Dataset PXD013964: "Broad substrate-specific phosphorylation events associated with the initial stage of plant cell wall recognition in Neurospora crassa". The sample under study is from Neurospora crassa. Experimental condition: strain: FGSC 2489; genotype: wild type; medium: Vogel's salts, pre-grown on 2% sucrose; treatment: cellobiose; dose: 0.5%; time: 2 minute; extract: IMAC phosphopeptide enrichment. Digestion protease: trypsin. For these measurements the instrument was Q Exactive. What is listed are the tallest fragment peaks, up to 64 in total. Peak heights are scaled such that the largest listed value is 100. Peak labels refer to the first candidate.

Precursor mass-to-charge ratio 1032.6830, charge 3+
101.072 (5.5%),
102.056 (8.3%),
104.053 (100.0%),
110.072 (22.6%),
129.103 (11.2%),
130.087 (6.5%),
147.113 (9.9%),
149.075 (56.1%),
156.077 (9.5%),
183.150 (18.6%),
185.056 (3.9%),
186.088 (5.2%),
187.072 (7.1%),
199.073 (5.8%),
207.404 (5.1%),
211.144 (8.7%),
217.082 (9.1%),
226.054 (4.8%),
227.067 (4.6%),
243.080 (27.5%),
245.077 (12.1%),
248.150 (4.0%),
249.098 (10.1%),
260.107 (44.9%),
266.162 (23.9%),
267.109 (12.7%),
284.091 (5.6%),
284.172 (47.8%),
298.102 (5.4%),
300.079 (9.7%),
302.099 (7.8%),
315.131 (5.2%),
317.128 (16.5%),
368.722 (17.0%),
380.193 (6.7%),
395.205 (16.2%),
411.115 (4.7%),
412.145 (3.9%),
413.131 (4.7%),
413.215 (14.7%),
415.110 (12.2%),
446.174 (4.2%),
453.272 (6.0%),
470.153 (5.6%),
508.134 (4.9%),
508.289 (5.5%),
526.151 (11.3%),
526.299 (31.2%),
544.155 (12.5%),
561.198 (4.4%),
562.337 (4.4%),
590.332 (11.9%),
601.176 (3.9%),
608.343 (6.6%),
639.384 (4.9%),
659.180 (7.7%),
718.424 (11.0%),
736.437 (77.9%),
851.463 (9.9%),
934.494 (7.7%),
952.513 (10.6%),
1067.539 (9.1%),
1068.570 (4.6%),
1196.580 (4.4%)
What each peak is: 147.11 y1; 284.17 y2; 413.22 y3; 526.30 y4; 639.38 y5; 736.44 y6; 368.72 y6(2+); 851.46 y7; 952.51 y8; 1067.54 y9; 1196.58 y10; 260.11 b2; 317.13 b3; 446.17 b4; 561.20 b5; 129.10 y1-18; 130.09 y1-17; 266.16 y2-18; 395.21 y3-18; 508.29 y4-18; 718.42 y6-18; 934.49 y8-18; 243.08 b2-17; 183.15 int PI-28; 186.09 int QG; 187.07 int GE; 199.07 int DT-18; 211.14 int PI; 217.08 int DT; 227.07 int ED-18; 245.08 int ED; 249.10 int EH-18; 267.11 int EH; 302.10 int GED; 315.13 int QGE; 380.19 int LEH; 453.27 int PILE; 590.33 int PILEH; 101.07 Q immonium; 102.06 E immonium; 104.05 M immonium; 110.07 H immonium
Peptide candidates:
1) MQGEDGEDS[+79.9663]DDEDS[+79.9663]DDEDTDPILEHK - confident, 99%
Modified residues: phosphorylation on S9 and phosphorylation on S14 | Mass error: -0.0 ppm | Bond coverage: 14 of 25 | Taxon: Neurospora crassa | Observed mass: 3095.027 Da | Residues the ladder does not order: M1-Q2, G6-D16